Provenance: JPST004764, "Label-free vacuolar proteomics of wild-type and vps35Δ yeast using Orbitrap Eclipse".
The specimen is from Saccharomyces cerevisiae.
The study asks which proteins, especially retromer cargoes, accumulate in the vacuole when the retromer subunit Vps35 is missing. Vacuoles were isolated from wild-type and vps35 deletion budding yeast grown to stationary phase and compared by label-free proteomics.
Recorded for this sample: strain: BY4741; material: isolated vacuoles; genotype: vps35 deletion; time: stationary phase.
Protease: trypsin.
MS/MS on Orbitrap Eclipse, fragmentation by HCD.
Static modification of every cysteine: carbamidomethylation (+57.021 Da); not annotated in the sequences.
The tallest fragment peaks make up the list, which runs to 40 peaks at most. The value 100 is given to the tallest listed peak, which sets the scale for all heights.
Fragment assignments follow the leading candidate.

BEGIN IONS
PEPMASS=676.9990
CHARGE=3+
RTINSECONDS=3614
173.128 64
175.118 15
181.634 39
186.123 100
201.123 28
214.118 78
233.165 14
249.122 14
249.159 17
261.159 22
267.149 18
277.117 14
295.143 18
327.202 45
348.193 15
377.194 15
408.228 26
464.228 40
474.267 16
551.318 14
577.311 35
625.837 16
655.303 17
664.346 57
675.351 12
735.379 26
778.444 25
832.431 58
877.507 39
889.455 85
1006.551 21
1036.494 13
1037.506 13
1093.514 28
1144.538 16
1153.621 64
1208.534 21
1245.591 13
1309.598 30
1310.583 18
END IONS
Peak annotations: 175.12: y_1; 377.19: y_3; 464.23: y_4; 577.31: y_5; 664.35: y_6; 735.38: y_7; 832.43: y_8; 889.46: y_9; 1036.49: y_10; 1093.51: y_11; 1208.53: y_12; 1309.60: y_13; 655.30: y_13²⁺; 214.12: b_2; 327.20: b_3; 474.27: b_4; 1144.54: y_12-CH4SO; 1245.59: y_13-CH4SO; 186.12: a_2; 173.13: VT-CO internal; 201.12: VT internal; 233.17: IF-CO internal; 261.16: IF internal; 267.15: FF-CO internal; 295.14: FF internal; 348.19: FVT internal; 408.23: IFF internal; 1037.51: y_10 isotope
Match: NVIFFVTDGM[Oxidation]GPASLSMAR [confident]
Mods: oxidation on M10; Chemical formula: C89H141N23O27S2; Calculated monoisotopic mass: 2027.9809 Da; Precursor mass error: -2.8 ppm; Share of listed intensity explained: 76%; Cleavages seen: 15 of 18; Protein: Repressible alkaline phosphatase (PHO8, P11491); Location: 68-86; Neutral mass: 2027.975 Da; Order not shown by the fragments: N1-V2, F5-V6, M17-A18